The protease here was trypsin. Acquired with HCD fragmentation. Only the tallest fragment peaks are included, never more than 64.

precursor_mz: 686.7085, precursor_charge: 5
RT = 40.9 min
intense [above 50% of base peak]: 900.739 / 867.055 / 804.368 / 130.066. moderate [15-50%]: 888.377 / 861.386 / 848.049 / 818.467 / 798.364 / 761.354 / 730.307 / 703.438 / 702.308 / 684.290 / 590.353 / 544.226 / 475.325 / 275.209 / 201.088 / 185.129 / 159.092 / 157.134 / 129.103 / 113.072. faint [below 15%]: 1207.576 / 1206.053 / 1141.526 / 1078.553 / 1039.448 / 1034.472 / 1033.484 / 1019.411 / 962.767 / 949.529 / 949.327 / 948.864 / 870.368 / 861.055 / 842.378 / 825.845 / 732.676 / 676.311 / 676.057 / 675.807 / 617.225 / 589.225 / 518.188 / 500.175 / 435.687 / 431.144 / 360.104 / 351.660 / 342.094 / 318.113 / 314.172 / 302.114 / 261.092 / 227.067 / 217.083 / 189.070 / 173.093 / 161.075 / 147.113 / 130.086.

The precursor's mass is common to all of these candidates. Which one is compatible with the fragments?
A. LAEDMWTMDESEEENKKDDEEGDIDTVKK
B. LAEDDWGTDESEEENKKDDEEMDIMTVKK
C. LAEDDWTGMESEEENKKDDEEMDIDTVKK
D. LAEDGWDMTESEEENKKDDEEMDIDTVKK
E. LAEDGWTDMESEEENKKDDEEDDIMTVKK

(C)

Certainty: 99%
Peaks accounted for: 147.11 [y1+], 275.21 [y2+], 475.33 [y4+], 590.35 [y5+], 703.44 [y6+], 818.47 [y7+], 1078.55 [y9+], 1033.48 [y17++], 1141.53 [y19++], 761.35 [y19+++], 1206.05 [y20++], 804.37 [y20+++], 848.05 [y21+++], 867.06 [y22+++], 900.74 [y23+++], 962.77 [y24+++], 1039.45 [y26+++], 185.13 [b2+], 314.17 [b3+], 544.23 [b5+], 730.31 [b6+], 888.38 [b8+], 1019.41 [b9+], 129.10 [y1-H2O+], 130.09 [y1-NH3+], 870.37 [b8-H2O+], 157.13 [a2+], 702.31 [a6+], 161.08 [int GM-CO], 173.09 [int AE-CO], 189.07 [int GM], 201.09 [int AE], 217.08 [int ES], 261.09 [int ME], 302.11 [int DW], 318.11 [int GME], 342.09 [int EDD-H2O], 360.10 [int EDD], 431.14 [int AEDD], 518.19 [int DDWT], 159.09 [imm(W)]